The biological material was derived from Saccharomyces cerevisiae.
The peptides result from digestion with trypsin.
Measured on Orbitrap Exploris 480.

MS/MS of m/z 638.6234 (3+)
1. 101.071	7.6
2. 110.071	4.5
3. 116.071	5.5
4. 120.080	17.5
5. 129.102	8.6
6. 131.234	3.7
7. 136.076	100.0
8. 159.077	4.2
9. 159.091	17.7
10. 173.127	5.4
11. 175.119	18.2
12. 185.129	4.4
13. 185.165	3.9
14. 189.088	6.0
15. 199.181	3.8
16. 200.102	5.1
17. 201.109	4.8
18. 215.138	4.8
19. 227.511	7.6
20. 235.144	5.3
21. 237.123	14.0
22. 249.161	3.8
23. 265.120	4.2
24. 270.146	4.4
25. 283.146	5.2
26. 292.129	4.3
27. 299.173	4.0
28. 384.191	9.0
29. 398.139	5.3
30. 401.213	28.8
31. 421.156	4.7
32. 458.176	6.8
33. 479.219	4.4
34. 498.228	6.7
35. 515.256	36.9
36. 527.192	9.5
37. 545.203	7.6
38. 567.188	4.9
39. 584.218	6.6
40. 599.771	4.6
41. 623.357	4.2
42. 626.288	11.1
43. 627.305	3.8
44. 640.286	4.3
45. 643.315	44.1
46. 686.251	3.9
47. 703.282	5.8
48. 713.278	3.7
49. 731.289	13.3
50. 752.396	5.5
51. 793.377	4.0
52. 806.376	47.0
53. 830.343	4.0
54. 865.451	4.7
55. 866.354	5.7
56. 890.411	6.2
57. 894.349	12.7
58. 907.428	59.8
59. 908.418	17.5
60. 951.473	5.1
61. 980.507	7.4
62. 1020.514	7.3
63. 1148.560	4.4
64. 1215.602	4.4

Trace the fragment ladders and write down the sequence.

The precursor appears at m/z 638.6234 with charge 3+; its neutral mass is 1912.848 Da.

Stepping through the y ions from the C-terminus, beginning from water plus a proton (19.018):
y1 175.119: +156.101 = R
y3 401.213: +226.094 = a gap that may be E + P (this step gives no order)
y4 515.256: +114.043 = N
y5 643.315: +128.059 = Q
y6 806.376: +163.061 = Y
y7 907.428: +101.052 = T
y8 1020.514: +113.086 = L/I
Remainder from the last y ion to MH+: 893.34 = an unresolved gap

With a proton (1.007) as the starting point, the b ladder from the N-terminus reads:
b? 421.156: +420.149 = an unresolved gap
b? 584.218: +163.062 = Y
b? 731.289: +147.071 = F
b? 894.349: +163.060 = Y

That gives {420.149}YFYLTYQN{226.094}R; these steps do not settle the rest. Each L may be isoleucine.

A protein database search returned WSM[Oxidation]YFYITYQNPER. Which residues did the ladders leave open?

The gap of 420.149 is WSM[Oxidation], calculated 420.147.
The gap of 226.094 is PE, calculated 226.095.
The whole peptide comes to 1912.845 Da, against 1912.848 measured.

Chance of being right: 99%
Peak assignments: 136.076 is imm(Y), 907.428 is y7, 806.376 is y6, 643.315 is y5, 515.256 is y4, 401.213 is y3, 175.119 is y1, 159.091 is imm(W), 120.080 is imm(F), 237.123 is internal TY-CO, 731.289 is b5, 894.349 is b6, 626.288 is y5-NH3, 384.191 is y3-NH3, 545.203 is internal SM[Oxidation]YF, 101.071 is imm(Q), 1020.514 is y8, 458.176 is internal M[Oxidation]YF, 498.228 is y4-NH3, 584.218 is b4, 890.411 is y7-NH3, 866.354 is a6, 398.139 is internal SM[Oxidation]Y, 215.138 is internal IT, 201.109 is y3++, 421.156 is b3, 292.129 is internal YQ, 265.120 is internal TY, 713.278 is b5-H2O